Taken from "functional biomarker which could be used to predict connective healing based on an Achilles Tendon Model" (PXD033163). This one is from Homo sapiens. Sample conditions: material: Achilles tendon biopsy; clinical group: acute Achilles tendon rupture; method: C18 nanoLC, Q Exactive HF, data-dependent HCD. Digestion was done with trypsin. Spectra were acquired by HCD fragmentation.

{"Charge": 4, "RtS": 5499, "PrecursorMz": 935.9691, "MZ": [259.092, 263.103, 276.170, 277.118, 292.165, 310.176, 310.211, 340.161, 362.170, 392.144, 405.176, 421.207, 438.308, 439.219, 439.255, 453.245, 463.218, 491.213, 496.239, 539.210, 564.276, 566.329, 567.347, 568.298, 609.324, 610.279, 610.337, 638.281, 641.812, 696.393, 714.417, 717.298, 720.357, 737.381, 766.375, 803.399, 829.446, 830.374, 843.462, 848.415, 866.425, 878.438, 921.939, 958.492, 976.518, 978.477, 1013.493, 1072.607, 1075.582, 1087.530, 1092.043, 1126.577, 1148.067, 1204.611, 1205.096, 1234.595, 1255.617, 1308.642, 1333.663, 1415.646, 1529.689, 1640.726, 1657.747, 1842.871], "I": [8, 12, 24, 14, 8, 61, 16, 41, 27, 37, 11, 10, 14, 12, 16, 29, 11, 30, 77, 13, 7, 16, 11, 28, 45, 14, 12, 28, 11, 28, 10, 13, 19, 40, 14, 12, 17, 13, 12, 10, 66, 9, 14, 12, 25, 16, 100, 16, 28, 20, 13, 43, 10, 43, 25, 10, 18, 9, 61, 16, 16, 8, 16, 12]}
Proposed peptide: VFDEFKPLVEEPQNLIK(+57.02)QNC(+57.02)ELFEQLGEYK
Chance of being right: 90%
Competing matches: -
PTMs: carbamidomethylation on K17 and carbamidomethylation on C20
Calculated mass: 3739.8444 Da
Matched intensity: 79%
Bond coverage: 22 of 29
Source protein: Albumin (ALB, P02768)
Protein positions: 397-426
Taxon: Homo sapiens
Order not fixed by the main ion series: V1-D3, P7-L8, P12-Q13, N14-L15, Y29-K30
Matched peaks: 259.09 internal EE, 263.10 internal FD, 276.17 internal FK, 277.12 internal EF, 292.17 y2-H2O, 310.18 y2, 310.21 internal PLV, 340.16 internal PQN, 362.17 b3, 392.14 internal FDE, 405.18 internal FEQ, 421.21 y3-H2O, 438.31 internal KPLV, 439.22 y3, 439.26 internal PLVE, 453.25 internal PQNL, 463.22 a4, 491.21 b4, 496.24 y4, 539.21 internal FDEF, 566.33 internal PQNLI, 568.30 internal PLVEE, 609.32 y5, 638.28 b5, 720.36 y6-NH3, 737.38 y6, 766.38 b6, 803.40 y19³⁺, 848.42 y7-H2O, 866.43 y7, 921.94 y14²⁺, 976.52 b8, 978.48 y15²⁺, 1013.49 y8, 1075.58 b9, 1092.04 y17²⁺, 1126.58 y9, 1255.62 y10, 1333.66 b11, 1415.65 y11, 1529.69 y12, 1640.73 y13-NH3, 1657.75 y13, 1842.87 y14